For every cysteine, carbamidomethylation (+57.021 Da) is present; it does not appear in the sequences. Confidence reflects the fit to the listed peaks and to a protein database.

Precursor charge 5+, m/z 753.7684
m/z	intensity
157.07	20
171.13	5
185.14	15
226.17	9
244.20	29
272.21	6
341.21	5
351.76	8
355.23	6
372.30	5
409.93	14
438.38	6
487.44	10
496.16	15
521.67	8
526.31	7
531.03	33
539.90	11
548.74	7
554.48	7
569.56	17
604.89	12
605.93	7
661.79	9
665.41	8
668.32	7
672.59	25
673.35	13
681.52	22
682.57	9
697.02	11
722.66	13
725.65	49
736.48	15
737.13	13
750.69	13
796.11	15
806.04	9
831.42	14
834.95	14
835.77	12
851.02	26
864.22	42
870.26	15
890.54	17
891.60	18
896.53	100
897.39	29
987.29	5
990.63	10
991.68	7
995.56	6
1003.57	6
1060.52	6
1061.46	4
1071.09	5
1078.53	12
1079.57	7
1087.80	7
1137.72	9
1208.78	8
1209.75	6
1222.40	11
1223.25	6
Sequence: unidentified

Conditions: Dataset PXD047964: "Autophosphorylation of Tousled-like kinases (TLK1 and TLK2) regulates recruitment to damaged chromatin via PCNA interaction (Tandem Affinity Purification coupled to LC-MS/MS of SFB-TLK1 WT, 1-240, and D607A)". The sample under study is from Homo sapiens. SFB-tagged TLK1 baits purified by streptavidin then S-protein agarose from HEK293T lysates; short in-gel trypsin digestion, C18 desalting; nanoLC on CSH C18 column, Orbitrap Fusion Lumos, data-dependent top-10 HCD. Sample details: strain: HEK293T; material: cells; treatment: tandem affinity purification with SFB-TLK1 bait; extract: streptavidin and S-protein affinity purified complexes. Proteolytic enzyme: trypsin. The peptides were measured on Orbitrap Fusion Lumos. Fragment m/z values are accurate only to about 0.5.